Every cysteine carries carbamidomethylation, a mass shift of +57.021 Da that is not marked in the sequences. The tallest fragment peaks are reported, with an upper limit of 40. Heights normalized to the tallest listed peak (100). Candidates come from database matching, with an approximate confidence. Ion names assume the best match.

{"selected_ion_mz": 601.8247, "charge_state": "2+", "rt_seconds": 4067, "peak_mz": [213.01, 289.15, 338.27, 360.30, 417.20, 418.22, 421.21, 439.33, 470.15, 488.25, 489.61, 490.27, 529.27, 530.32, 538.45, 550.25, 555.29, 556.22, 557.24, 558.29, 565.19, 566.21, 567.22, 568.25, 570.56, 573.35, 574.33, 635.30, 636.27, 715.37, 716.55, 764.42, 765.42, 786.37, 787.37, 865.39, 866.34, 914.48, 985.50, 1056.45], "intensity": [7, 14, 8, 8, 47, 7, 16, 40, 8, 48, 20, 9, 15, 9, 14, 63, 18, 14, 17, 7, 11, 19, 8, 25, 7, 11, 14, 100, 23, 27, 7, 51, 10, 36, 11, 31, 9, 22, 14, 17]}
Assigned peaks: {"y3": 289.15, "y4": 360.30, "y5": 417.20, "y6": 488.25, "y7": 635.30, "y8": 764.42, "y9": 865.39, "b3": 338.27, "b4": 439.33, "b5": 568.25, "b6": 715.37, "b7": 786.37, "b9": 914.48, "b10": 985.50, "b11": 1056.45, "y6-18": 470.15, "b4-18": 421.21, "b5-18": 550.25, "y5 M+1": 418.22, "y7 M+1": 636.27, "b6 M+1": 716.55, "y8 M+1": 765.42, "b7 M+1": 787.37, "y9 M+1": 866.34}
Hits: {"[-17.0265]-QLLTEFAGAAAK": "99%"}
Mods: cyclisation to pyroglutamate on the N-terminus
Intensity explained: 76%
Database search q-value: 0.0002
Species: Trypanosoma cruzi
Neutral mass: 1201.635 Da
Order not shown by the fragments: Q1-L3

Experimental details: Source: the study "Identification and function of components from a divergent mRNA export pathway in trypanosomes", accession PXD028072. Taxon: Trypanosoma cruzi Dm28c. Recorded for this sample: strain: Dm28c; genotype: wild type. The protease here was trypsin. Data acquired on LTQ Orbitrap XL ETD. Expect fragment mass errors of up to 0.5 m/z.